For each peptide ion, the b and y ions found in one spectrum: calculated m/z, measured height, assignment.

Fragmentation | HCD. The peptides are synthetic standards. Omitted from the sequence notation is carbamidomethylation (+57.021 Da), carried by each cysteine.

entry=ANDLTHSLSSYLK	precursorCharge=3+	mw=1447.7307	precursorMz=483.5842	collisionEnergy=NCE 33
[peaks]
(147.113 65) y1
(186.087 32) b2
(260.197 36) y2
(301.114 6) b3
(370.172 3) b7^2+
(423.260 9) y3
(467.753 48) y8^2+
(510.292 14) y4
(518.277 29) y9^2+
(574.819 10) y10^2+
(597.324 32) y5
(632.333 24) y11^2+
(689.354 17) y12^2+
(710.408 20) y6
(797.440 100) y7
(852.421 3) b8
(934.499 31) y8
(1035.547 16) y9

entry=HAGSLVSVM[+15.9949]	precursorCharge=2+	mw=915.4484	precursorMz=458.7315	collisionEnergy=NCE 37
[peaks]
(166.053 100) y1
(209.103 28) b2
(265.122 14) y2
(266.125 6) b3
(326.674 1) b7^2+
(352.154 1) y3
(353.157 16) b4
(466.241 26) b5
(565.309 14) b6
(652.341 9) b7

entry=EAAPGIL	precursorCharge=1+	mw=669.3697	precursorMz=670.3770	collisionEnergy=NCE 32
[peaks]
(201.087 4) b2
(245.186 13) y2
(272.124 5) b3
(302.207 3) y3
(399.260 100) y4
(426.198 7) b5
(470.297 10) y5
(539.282 7) b6

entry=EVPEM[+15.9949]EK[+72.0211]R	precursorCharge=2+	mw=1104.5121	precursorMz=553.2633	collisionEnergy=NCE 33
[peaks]
(175.119 100) y1
(229.118 6) b2
(326.171 6) b3
(375.235 51) y2
(439.208 10) y6^2+
(455.214 11) b4
(504.278 67) y3

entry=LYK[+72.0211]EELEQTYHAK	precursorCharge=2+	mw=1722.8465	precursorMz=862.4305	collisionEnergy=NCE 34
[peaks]
(147.113 9) y1
(218.150 26) y2
(277.155 22) b2
(355.209 68) y3
(477.271 62) b3
(518.272 32) y4
(606.313 9) b4
(619.320 33) y5
(724.357 15) y11^2+
(735.356 9) b5
(747.378 28) y6
(805.888 8) y12^2+
(876.421 51) y7
(989.505 56) y8
(1118.548 67) y9
(1247.590 100) y10
(1447.706 54) y11

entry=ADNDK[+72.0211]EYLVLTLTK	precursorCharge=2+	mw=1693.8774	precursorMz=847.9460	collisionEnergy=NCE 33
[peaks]
(147.113 44) y1
(187.071 32) b2
(248.160 73) y2
(301.114 11) b3
(361.245 49) y3
(416.141 36) b4
(462.292 89) y4
(575.376 78) y5
(674.445 57) y6
(745.300 10) b6
(787.529 51) y7
(950.592 100) y8
(1079.635 88) y9
(1279.751 25) y10
(1394.778 20) y11

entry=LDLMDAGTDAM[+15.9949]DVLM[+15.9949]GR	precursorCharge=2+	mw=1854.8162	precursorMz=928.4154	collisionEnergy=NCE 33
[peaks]
(175.119 100) y1
(229.118 83) b2
(232.140 41) y2
(342.202 88) b3
(379.176 28) y3
(473.243 8) b4
(492.260 31) y4
(588.270 8) b5
(591.328 22) y5
(706.355 20) y6
(853.391 10) y7
(924.428 35) y8
(1039.455 27) y9
(1197.524 60) y11
(1268.561 31) y12
(1383.588 35) y13
(1514.628 9) y14

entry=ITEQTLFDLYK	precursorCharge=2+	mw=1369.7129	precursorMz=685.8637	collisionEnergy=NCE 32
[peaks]
(147.113 28) y1
(215.139 69) b2
(310.176 45) y2
(344.182 4) b3
(423.260 38) y3
(450.247 1) y7^2+
(472.240 7) b4
(514.277 2) y8^2+
(538.287 53) y4
(573.288 7) b5
(629.322 1) y10^2+
(685.356 92) y5
(798.440 57) y6
(899.487 100) y7
(948.467 5) b8
(1027.546 46) y8
(1156.589 71) y9
(1257.636 51) y10

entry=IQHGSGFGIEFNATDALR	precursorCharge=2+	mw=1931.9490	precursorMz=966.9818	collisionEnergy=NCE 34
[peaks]
(175.119 100) y1
(242.150 39) b2
(288.203 16) y2
(359.240 44) y3
(474.267 18) y4
(575.315 30) y5
(646.352 18) y6
(1036.506 20) y9
(1149.590 23) y10

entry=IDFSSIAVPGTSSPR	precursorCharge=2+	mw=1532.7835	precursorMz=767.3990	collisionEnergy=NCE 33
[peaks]
(175.119 1) y1
(229.118 9) b2
(272.172 2) y2
(351.182 1) y7^2+
(376.187 4) b3
(446.236 2) y4
(463.219 2) b4
(547.283 1) y5
(550.251 3) b5
(604.305 3) y6
(663.335 1) b6
(701.358 100) y7
(734.372 1) b7
(800.426 26) y8
(871.463 54) y9
(984.547 16) y10
(1071.579 15) y11
(1158.611 13) y12
(1305.680 3) y13
(1420.707 2) y14

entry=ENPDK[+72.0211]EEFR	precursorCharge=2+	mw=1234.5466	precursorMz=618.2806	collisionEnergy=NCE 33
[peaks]
(175.119 51) y1
(244.093 23) b2
(322.187 25) y2
(390.698 4) y5^2+
(451.230 18) y3
(496.738 100) y7^2+
(580.273 35) y4
(780.389 58) y5
(895.416 49) y6
(992.468 100) y7

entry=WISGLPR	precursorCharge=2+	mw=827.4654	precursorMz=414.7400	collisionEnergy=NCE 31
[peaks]
(175.119 3) y1
(272.172 52) y2
(300.171 3) b2
(442.277 12) y4
(529.309 100) y5
(642.393 30) y6

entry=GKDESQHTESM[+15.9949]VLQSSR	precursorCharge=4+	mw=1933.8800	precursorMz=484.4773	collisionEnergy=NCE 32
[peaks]
(175.119 8) y1
(186.124 6) b2
(239.124 2) y4^2+
(262.151 5) y2
(295.666 2) y5^2+
(301.151 3) b3
(349.183 31) y3
(391.675 1) b7^2+
(430.193 2) b4
(442.199 5) b8^2+
(477.242 100) y4
(506.720 9) b9^2+
(550.236 28) b10^2+
(590.326 28) y5
(623.754 51) b11^2+
(645.284 1) b6
(673.288 18) b12^2+
(689.394 4) y6
(782.343 3) b7
(883.390 2) b8
(1012.433 2) b9
(1099.465 1) b10
(1246.500 1) b11

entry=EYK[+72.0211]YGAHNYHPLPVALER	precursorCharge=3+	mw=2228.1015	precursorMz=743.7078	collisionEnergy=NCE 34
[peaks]
(175.119 19) y1
(293.113 2) b2
(304.162 2) y2
(342.706 10) y6^2+
(417.246 2) y3
(488.283 9) y4
(493.229 20) b3
(516.303 2) y9^2+
(587.351 5) y5
(654.857 2) y11^2+
(668.291 2) b10^2+
(684.404 82) y6
(713.314 2) b5
(716.818 2) b11^2+
(723.386 10) y12^2+
(758.905 3) y13^2+
(787.415 17) y14^2+
(797.488 6) y7
(868.947 27) y15^2+
(894.541 100) y8
(906.939 1) b15^2+
(963.481 1) b16^2+
(969.005 9) y16^2+
(1031.600 22) y9
(1035.453 3) b8
(1194.663 10) y10
(1198.516 4) b9
(1308.706 9) y11
(1335.575 3) b10